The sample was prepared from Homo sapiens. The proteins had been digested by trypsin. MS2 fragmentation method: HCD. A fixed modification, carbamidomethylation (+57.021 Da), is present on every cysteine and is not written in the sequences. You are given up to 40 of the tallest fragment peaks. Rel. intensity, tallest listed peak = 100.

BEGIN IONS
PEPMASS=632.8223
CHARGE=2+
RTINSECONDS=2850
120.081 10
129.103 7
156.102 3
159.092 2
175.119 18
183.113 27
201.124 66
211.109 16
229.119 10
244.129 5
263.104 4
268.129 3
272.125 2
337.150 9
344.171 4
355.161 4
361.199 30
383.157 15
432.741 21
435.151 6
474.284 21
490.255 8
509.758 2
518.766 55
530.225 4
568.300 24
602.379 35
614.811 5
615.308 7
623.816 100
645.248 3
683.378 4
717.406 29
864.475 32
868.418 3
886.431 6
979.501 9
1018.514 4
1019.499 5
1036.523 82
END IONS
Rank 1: EVGDFDKIWR
Confidence in the match: high, 99%
Mods: none
Chemical formula: C58H85N15O17
Precursor mass error: +4.2 ppm
Explained intensity: 90%
Species: Homo sapiens
Neutral mass: 1263.630 Da
Order taken from the database: none
Fragment assignments: 120.081 is imm(F), 159.092 is imm(W), 175.119 is y1, 201.124 is a2, 211.109 is b2-18, 229.119 is b2, 244.129 is int. DK, 263.104 is int. DF, 268.129 is b3-18, 272.125 is int. VGD, 344.171 is y2-17, 361.199 is y2, 383.157 is b4-18, 432.741 is y6^2, 435.151 is int. GDFD, 474.284 is y3, 490.255 is y7^2, 509.758 is y8-18^2, 518.766 is y8^2, 530.225 is b5-18, 568.300 is y9^2, 602.379 is y4, 623.816 is precursor-18^2, 645.248 is b6-18, 717.406 is y5, 864.475 is y6, 886.431 is b8-18, 979.501 is y7, 1018.514 is y8-18, 1019.499 is y8-17, 1036.523 is y8